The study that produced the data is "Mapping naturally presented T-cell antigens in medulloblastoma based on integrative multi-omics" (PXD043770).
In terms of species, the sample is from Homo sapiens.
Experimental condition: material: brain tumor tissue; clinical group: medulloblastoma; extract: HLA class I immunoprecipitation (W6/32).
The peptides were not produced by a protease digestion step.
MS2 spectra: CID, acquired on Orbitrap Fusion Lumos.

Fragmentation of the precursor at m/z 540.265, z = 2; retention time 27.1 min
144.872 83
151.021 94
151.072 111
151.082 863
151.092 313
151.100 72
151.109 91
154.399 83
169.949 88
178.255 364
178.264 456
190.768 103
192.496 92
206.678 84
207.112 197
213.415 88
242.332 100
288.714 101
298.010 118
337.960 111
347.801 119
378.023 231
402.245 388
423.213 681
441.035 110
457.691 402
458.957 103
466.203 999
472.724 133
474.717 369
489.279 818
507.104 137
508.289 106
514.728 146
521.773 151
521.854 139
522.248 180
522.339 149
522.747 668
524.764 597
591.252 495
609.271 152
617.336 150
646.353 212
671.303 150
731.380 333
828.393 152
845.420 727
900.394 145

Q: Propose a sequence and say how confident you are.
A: AYNNQSNRL [secure, 99%]

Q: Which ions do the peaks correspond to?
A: b8-NH3++ at 466.20, y4+ at 489.28, y7+ at 845.42, y7++ at 423.21, b5+ at 591.25, y3+ at 402.25, b8++ at 474.72, y6+ at 731.38, a2+ at 207.11, y7-NH3+ at 828.39, y5+ at 617.34

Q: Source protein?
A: U3 small nucleolar RNA-associated protein 4 homolog (UTP4, Q969X6), residues 23 to 31.

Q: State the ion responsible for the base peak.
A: The m/z 466.203 peak is b8-NH3++, meaning the first 8 residues (AYNNQSNR), charge 2+ after loss of ammonia.

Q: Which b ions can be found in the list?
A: b5 and b8.